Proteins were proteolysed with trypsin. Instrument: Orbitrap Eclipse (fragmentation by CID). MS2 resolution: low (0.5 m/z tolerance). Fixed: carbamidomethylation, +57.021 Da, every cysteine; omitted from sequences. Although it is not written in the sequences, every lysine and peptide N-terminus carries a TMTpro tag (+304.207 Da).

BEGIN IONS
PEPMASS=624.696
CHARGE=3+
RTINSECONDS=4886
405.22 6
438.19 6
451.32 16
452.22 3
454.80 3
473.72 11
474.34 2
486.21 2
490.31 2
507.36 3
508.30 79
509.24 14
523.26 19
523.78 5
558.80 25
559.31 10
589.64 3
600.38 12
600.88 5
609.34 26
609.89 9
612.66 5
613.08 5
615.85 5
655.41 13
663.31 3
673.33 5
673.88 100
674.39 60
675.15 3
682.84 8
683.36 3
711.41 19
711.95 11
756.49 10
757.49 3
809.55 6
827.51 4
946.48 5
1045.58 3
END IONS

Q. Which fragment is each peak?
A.
451.32,y1
452.22,y1 M+1
473.72,b7(2+)
508.30,y2
509.24,y2 M+1
523.26,b8(2+)
558.80,b9(2+)
600.38,b10-H2O(2+)
609.34,b10(2+)
655.41,y3
673.88,b11-H2O(2+)
682.84,b11(2+)
756.49,y4
757.49,y4 M+1
809.55,y5-H2O
827.51,y5
946.48,b7
1045.58,b8

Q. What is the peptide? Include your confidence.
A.
* EAELAGAVATFGK: very strong, 99%